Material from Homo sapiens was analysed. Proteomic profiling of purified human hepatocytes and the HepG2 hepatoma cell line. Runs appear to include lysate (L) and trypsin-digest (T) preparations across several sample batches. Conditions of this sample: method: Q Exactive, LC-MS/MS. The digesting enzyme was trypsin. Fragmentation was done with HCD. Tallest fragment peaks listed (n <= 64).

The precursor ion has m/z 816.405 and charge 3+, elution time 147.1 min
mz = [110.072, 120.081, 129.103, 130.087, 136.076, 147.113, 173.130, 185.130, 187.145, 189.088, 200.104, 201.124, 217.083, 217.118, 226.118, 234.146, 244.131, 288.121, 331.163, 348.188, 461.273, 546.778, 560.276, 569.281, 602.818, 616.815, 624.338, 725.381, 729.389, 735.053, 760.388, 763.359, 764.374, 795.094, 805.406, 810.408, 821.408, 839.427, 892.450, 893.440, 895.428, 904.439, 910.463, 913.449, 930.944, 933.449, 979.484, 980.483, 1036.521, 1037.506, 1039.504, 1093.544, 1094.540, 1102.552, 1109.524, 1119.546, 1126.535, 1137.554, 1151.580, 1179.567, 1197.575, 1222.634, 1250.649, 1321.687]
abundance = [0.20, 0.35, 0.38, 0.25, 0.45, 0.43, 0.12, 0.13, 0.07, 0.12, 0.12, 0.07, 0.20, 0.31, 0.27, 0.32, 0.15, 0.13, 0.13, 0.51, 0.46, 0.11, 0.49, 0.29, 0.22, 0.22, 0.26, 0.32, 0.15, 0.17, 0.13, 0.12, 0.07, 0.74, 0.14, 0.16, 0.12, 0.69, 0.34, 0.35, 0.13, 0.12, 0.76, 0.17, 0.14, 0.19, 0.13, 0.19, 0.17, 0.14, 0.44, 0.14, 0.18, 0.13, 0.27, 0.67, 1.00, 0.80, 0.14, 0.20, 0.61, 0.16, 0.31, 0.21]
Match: GSVLSREYSGTIASEANTYLNSK
How sure: 0.99
PTMs: none
Share of listed intensity explained: 78%
Bonds covered: 17 of 22
Source protein: Apolipoprotein B-100 (APOB, P04114)
Position in protein: 3502-3524
Species: Homo sapiens
Residues whose order the peaks leave open: G1-V3, L4-E7
Peak identities: 129.103 is y1-H2O, 130.087 is y1-NH3, 136.076 is imm(Y), 147.113 is y1, 173.130 is LS-CO internal, 185.130 is IA internal, 189.088 is SE-CO internal, 201.124 is LS internal, 217.083 is SE internal, 217.118 is y2-NH3, 226.118 is b3-H2O, 234.146 is y2, 244.131 is b3, 288.121 is ASE internal, 331.163 is y3-NH3, 348.188 is y3, 461.273 is y4, 560.276 is b11-H2O++, 569.281 is b11++, 616.815 is b12-H2O++, 624.338 is y5, 725.381 is y6, 729.389 is b7, 810.408 is precursor-H2O+++, 821.408 is y7-H2O, 839.427 is y7, 892.450 is b8, 893.440 is y8-NH3, 910.463 is y8, 979.484 is b9, 1036.521 is b10, 1037.506 is y19-NH3++, 1039.504 is y9, 1093.544 is y20-H2O++, 1102.552 is y20++, 1109.524 is y10-NH3, 1119.546 is b11-H2O, 1126.535 is y10, 1137.554 is b11, 1179.567 is y11-H2O, 1197.575 is y11, 1250.649 is b12, 1321.687 is b13